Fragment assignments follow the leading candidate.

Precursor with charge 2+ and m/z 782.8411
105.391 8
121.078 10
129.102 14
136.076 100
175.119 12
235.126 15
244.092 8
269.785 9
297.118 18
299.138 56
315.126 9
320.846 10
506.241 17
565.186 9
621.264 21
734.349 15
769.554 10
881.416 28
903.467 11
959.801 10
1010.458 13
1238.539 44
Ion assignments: immonium Y 136.076; y1 175.119; int. NE 244.092; a2 299.138; y4 506.241; y5 621.264; y6 734.349; y7 881.416; y8 1010.458; y11 1238.539
Match: YYGGNEFIDMAER
Reliability: very strong, 99%
Mods: none; Precursor error: +0.8 ppm; Matched intensity: 70%; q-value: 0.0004; From protein: Serine hydroxymethyltransferase (LOC112290921, A0A2K1JHU1); Observed mass: 1563.668 Da

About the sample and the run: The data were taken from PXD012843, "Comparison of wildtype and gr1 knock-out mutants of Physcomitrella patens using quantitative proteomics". The analysed material came from Physcomitrium patens. Conditions of this sample: material: protonema; treatment: high light; time: 1 h; mixed genotypes: wild type background (plastid roGFP2 sensor line) and gr1 knockout. Cleavage enzyme: trypsin. Fragmentation was carried out by HCD, with Q Exactive as the instrument.